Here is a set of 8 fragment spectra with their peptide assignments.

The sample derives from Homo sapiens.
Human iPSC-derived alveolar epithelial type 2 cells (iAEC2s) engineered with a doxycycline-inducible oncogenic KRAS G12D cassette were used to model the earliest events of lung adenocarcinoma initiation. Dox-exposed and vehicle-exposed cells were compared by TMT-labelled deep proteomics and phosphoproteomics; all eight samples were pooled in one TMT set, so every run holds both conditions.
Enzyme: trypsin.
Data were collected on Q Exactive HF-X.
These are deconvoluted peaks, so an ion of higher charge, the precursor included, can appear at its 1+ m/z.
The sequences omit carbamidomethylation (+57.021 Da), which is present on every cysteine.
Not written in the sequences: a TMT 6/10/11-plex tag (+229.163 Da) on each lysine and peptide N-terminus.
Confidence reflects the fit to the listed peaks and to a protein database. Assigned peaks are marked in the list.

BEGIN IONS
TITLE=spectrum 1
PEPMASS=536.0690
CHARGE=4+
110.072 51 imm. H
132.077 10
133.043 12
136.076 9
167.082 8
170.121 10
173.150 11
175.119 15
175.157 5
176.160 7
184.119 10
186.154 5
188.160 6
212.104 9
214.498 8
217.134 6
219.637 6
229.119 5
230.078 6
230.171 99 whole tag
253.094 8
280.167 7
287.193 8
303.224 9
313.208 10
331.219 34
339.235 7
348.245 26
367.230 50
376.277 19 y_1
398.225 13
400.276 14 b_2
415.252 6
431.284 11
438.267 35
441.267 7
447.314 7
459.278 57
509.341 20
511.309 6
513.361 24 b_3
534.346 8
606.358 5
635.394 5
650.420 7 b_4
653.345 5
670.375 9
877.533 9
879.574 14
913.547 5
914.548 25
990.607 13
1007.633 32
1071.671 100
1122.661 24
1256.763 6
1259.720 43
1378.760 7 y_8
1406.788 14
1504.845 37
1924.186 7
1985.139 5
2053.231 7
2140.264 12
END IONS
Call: AVIHIDEQSGKEK
Posterior probability: 0.90
Formula: C86[13C]12H164N21[15N]3O28
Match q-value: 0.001

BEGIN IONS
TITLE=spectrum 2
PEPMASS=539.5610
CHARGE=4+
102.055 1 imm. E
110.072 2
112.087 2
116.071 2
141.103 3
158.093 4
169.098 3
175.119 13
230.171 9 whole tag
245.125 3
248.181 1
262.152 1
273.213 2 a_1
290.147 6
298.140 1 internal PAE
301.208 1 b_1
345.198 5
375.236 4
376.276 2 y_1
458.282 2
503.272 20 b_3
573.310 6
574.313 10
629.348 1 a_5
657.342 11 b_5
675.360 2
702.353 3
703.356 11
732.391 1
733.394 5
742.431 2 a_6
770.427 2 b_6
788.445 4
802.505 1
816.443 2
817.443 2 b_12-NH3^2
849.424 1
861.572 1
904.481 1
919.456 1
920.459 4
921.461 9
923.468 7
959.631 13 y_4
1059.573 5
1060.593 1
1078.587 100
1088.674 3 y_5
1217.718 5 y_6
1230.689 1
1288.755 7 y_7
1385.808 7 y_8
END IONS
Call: ASDPGLPAEEPKEK
Posterior probability: 0.99
Formula: C87[13C]12H162N19[15N]3O30
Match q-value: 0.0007

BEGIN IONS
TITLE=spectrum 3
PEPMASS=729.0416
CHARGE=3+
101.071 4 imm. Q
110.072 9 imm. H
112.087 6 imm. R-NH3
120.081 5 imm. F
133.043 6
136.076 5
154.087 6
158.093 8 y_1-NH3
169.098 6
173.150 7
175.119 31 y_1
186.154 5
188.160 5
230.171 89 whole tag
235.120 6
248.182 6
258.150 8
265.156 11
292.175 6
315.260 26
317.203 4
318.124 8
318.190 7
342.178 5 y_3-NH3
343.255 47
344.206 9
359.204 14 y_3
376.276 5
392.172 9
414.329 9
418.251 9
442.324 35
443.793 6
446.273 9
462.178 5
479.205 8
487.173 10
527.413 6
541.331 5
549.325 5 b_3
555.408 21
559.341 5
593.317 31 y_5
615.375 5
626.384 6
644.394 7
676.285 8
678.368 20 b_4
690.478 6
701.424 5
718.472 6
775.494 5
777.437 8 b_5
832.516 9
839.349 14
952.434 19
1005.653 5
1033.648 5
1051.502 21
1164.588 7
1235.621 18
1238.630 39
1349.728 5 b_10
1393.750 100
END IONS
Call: AFTEVTQTELQDPHPSR
Posterior probability: 0.90
Formula: C92[13C]4H150N25[15N]O32
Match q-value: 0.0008

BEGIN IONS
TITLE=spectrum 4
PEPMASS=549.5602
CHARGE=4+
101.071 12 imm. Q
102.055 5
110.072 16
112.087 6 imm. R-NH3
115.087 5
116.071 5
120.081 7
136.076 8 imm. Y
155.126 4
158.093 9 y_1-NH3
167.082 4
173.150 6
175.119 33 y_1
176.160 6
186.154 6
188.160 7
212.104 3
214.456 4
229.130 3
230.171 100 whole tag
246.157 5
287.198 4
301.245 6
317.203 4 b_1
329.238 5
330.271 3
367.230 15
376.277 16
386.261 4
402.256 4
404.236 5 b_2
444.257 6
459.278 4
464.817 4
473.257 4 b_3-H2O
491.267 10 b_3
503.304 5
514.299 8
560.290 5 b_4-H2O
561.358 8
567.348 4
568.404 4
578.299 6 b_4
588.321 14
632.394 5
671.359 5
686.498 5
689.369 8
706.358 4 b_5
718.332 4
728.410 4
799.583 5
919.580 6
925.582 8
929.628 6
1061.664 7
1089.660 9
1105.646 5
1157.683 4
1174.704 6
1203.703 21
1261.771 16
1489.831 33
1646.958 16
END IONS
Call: SSSSQTQPLKVQYQR
Posterior probability: 0.90
Formula: C89[13C]8H161N25[15N]2O30
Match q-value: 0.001

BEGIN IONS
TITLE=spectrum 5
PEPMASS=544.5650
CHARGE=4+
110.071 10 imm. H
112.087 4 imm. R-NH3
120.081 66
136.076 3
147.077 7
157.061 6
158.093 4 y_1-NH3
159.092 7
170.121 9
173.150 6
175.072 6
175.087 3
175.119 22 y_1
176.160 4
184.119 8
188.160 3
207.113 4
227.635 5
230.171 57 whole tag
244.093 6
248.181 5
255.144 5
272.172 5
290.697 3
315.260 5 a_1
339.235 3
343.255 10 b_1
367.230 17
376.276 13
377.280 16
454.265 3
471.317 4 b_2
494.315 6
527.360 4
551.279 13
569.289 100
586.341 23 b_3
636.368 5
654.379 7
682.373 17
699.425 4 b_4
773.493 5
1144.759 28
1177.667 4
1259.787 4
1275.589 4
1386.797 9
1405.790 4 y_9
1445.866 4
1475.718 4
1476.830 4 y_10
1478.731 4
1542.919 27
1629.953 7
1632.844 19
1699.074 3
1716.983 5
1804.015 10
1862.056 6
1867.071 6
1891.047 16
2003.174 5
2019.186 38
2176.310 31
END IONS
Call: LQDLATQLQEKHHR
Posterior probability: 0.90
Formula: C89[13C]8H161N27[15N]2O27
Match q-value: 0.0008

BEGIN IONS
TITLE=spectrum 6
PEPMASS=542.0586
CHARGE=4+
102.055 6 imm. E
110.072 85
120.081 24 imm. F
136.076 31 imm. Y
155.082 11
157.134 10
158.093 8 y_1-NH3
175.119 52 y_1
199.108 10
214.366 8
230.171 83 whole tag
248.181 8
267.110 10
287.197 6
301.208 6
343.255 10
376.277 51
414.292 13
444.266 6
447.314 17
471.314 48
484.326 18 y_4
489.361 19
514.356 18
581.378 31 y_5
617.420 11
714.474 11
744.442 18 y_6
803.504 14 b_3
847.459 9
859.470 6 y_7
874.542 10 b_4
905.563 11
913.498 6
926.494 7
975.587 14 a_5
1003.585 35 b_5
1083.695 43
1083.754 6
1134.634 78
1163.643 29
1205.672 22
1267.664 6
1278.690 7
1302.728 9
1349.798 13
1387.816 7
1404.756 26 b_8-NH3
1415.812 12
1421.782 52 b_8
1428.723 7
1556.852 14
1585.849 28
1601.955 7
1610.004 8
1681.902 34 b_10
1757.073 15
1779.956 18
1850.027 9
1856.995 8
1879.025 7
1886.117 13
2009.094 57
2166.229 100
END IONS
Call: KSEAEFRDYPPVLR
Posterior probability: 0.99
Formula: C93[13C]8H159N23[15N]2O27
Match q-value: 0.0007

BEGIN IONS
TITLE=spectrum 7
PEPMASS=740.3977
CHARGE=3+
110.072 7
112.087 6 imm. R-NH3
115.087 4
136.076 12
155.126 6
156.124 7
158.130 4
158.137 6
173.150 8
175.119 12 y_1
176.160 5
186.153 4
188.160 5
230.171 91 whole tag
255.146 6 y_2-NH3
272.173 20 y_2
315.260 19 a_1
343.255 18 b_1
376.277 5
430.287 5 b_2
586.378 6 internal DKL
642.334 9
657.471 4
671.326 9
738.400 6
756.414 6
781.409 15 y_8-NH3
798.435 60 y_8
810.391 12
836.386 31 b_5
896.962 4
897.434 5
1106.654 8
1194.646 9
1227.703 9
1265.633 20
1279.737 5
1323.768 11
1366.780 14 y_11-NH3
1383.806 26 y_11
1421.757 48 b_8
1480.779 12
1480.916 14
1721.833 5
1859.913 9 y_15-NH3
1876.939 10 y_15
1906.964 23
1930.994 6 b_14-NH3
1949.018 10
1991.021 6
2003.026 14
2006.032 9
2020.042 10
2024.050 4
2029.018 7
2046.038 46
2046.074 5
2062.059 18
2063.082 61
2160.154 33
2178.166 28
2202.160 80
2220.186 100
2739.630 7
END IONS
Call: ISCMDKLDAGGGQRPR
Posterior probability: 0.90
Formula: C86[13C]8H161N27[15N]2O28S2
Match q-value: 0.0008

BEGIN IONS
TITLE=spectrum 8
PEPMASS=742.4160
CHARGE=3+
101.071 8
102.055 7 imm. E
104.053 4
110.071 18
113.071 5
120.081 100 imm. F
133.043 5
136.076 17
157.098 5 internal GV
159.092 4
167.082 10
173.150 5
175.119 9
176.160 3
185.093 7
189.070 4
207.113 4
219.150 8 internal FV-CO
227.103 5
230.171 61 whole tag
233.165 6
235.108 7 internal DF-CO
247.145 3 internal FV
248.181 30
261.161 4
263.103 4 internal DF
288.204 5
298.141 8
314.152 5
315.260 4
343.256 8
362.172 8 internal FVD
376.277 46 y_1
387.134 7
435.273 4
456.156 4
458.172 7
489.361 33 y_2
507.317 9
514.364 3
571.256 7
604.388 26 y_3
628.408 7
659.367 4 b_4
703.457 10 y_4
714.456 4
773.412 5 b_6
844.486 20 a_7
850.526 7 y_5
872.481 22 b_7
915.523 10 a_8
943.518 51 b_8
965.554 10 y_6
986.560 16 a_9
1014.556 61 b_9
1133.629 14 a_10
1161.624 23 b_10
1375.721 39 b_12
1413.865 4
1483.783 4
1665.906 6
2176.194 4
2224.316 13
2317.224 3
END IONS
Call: RGSEGGVAAFVDFVDIK
Posterior probability: 0.99
Formula: C95[13C]8H163N23[15N]2O29
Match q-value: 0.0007